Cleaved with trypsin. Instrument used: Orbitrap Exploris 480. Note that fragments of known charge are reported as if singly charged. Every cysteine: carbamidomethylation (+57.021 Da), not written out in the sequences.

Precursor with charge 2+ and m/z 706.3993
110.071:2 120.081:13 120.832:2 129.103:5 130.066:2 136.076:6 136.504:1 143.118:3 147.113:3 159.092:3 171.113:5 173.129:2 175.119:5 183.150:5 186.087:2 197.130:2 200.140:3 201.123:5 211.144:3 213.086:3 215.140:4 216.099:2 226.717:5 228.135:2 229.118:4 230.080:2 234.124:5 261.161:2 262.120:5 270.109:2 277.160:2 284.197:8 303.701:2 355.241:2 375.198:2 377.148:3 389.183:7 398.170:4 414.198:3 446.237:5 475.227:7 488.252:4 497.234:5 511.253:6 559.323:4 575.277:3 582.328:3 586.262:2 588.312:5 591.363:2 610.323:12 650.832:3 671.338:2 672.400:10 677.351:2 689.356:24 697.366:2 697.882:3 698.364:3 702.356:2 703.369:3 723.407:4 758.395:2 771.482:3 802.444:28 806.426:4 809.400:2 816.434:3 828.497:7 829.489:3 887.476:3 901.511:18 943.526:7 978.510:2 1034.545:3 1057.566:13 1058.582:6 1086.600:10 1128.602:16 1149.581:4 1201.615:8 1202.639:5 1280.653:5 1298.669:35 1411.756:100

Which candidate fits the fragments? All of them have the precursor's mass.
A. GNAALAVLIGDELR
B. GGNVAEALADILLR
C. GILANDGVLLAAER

Answer: C

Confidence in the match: high, 99%
Identified fragments: a(2) (143.118), b(2) (171.113), y(1) (175.119), b(3) (284.197), b(4) (355.241), y(3) (375.198), y(4) (446.237), y(5) (559.323), y(6) (672.400), precursor-NH3²⁺ (697.882), y(7) (771.482), y(8) (828.497), y(9) (943.526), y(10) (1057.566), y(11) (1128.602)